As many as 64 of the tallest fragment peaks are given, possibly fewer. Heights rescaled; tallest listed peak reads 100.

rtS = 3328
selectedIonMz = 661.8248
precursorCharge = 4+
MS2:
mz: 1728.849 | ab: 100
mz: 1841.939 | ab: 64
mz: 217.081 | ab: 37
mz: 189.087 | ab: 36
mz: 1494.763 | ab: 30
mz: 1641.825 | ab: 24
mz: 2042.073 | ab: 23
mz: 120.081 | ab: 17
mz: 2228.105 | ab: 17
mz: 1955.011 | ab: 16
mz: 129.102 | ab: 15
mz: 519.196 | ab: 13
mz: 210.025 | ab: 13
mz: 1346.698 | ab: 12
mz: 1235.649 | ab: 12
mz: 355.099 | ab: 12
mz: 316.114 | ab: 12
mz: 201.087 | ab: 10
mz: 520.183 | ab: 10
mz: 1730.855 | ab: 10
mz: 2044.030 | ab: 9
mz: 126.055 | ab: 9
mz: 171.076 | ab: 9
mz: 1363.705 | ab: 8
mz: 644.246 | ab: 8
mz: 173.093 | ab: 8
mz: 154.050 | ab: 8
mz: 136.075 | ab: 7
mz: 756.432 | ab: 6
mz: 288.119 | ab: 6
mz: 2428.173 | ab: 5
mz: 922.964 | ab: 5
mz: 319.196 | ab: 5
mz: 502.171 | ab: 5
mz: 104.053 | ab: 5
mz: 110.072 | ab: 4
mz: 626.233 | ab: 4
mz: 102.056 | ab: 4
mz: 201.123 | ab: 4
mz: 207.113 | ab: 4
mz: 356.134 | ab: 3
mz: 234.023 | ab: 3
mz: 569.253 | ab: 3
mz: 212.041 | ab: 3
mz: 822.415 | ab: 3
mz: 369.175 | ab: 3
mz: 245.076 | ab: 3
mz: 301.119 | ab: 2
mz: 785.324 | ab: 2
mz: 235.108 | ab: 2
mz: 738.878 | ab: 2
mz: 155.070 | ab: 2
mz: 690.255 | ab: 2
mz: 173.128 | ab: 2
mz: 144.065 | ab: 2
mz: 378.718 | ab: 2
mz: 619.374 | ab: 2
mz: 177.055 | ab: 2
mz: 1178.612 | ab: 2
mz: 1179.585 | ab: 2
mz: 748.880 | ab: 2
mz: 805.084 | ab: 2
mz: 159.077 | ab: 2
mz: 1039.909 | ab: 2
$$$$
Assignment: SEAEDASLLSFMQGYMKHATKTAK
Match confidence: 0.99
Modified residues: none
Formula: C114H182N30O38S2
Monoisotopic mass: 2643.2673 Da
Bonds covered: 15 of 23
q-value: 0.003
From protein: Apolipoprotein C-III (APOC3, P02656)
Residues: 21-44
Precursor neutral mass: 2643.270 Da
Order taken from the database: S1-E2, D5-A6, Y15-K17, A19-K21, T22-K24
Interpreted peaks: 102.056 is immonium E | 104.053 is immonium M | 110.072 is immonium H | 120.081 is immonium F | 129.102 is y1-H2O | 136.075 is immonium Y | 159.077 is internal AS | 173.093 is internal AT | 189.087 is a2 | 201.087 is internal EA | 201.123 is y2-NH3 | 207.113 is internal SF-CO | 217.081 is b2 | 235.108 is internal SF | 245.076 is internal ED | 288.119 is b3 | 316.114 is internal AED | 319.196 is y3 | 378.718 is y7^2 | 619.374 is y6 | 690.255 is b7 | 738.878 is y13-H2O^2 | 756.432 is y7 | 785.324 is b8-H2O | 1178.612 is y10 | 1235.649 is y11 | 1346.698 is y12-NH3 | 1363.705 is y12 | 1494.763 is y13 | 1641.825 is y14 | 1728.849 is y15 | 1841.939 is y16 | 1955.011 is y17 | 2042.073 is y18 | 2228.105 is y20 | 2428.173 is y22

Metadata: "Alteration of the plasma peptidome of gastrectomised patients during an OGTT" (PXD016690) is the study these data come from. The biological source of the sample is Homo sapiens. Experimental condition: material: blood plasma; extract: acetonitrile precipitation and HLB solid-phase extraction (peptides). Protease digestion: not performed. Mass spectrometer used: Q Exactive.